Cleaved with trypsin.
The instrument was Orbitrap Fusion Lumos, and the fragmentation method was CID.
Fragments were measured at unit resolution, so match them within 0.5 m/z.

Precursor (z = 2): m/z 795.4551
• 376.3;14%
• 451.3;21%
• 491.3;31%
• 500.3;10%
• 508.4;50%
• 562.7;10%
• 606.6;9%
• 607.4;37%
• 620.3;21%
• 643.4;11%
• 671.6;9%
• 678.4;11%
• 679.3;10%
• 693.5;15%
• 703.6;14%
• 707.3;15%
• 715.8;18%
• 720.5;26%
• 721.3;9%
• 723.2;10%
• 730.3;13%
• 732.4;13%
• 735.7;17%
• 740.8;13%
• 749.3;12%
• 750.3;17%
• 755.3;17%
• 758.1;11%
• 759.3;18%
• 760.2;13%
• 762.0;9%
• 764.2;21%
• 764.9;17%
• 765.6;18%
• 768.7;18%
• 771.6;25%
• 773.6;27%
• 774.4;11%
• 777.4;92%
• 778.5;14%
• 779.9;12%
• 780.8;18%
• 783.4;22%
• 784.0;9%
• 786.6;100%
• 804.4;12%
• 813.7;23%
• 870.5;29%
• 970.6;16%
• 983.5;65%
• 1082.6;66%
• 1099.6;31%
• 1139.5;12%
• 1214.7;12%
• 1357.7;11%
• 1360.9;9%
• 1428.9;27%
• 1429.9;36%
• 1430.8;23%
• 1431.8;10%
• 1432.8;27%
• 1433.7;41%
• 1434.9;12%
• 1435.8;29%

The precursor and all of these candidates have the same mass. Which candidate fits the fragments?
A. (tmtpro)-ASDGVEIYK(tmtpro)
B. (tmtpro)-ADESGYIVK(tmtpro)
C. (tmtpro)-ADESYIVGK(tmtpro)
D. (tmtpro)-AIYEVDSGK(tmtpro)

C
Matched b and y ions per candidate: 5 for A, 11 for B, 15 for C and 7 for D.

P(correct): 0.99
Interpreted peaks:
786.6: precursor-H2O++
1082.6: b7
983.5: b6
508.4: y2
607.4: y3
1099.6: y7
491.3: b2
870.5: b5
720.5: y4
620.3: b3
451.3: y1
970.6: y6
707.3: b4
376.3: b1
1214.7: y8
721.3: y4 isotope